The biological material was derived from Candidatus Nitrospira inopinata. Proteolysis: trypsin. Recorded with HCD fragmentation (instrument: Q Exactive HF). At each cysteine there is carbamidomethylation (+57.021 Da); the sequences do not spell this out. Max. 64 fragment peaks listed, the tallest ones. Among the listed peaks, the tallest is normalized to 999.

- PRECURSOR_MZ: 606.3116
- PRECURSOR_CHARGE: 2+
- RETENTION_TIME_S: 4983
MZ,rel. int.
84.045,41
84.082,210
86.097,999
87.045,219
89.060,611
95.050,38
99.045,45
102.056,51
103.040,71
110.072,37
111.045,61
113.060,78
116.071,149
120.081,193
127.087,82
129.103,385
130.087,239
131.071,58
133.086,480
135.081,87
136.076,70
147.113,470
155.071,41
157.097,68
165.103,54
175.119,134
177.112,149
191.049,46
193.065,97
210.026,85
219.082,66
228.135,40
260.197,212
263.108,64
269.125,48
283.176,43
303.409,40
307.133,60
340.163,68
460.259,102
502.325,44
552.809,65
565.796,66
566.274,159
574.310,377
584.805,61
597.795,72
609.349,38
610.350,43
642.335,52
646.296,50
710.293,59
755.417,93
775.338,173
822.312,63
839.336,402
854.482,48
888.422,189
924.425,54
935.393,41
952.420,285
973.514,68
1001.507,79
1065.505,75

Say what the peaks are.
147.113 → y1 +K
260.197 → y2 +I
502.325 → y4 +EI
191.049 → b1 +[Carbamyl]-M[Oxidation]
710.293 → b5
839.336 → b6 +E
952.420 → b7 +I
1065.505 → b8 +I
129.103 → y1-H2O
130.087 → y1-NH3
646.296 → b5-CH4SO
775.338 → b6-CH4SO
822.312 → b6-NH3
888.422 → b7-CH4SO
935.393 → b7-NH3
1001.507 → b8-CH4SO
924.425 → a7
574.310 → precursor-CH4SO++
597.795 → precursor-NH3++
84.045 → immonium E-H2O
84.082 → immonium K-NH3
86.097 → immonium L/I
102.056 → immonium E
120.081 → immonium F

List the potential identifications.
[Carbamyl]-M[Oxidation]FRTDEIIK - 85%; alternatively none of these - 15%

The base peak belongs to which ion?
mz=86.097; ion=immonium L/I; description=the immonium ion of leucine or isoleucine

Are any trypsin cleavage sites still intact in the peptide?
1, located after R3.

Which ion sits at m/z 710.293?
The peak at m/z 710.293 comes from b5, that is, the first 5 residues (MFRTD), charge 1+.

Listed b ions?
b1, b5, b6, b7 and b8.